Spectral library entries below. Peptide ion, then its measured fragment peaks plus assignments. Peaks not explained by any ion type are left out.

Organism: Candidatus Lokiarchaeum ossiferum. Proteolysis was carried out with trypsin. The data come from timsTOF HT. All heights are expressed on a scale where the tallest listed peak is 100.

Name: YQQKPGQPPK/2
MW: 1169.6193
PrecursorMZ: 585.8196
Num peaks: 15
292.126 23 b2+
341.220 51 y3+
403.167 16 b3-NH3+
415.719 13 b7++
420.187 19 b3+
526.306 16 y5+
531.254 19 b4-NH3+
548.280 16 b4+
577.298 32 parent-NH3++
623.352 100 y6+
751.452 31 y7+
830.408 57 b7+
862.484 15 y8-NH3+
879.500 73 y8+
1007.563 15 y9+
Probability correct: 99%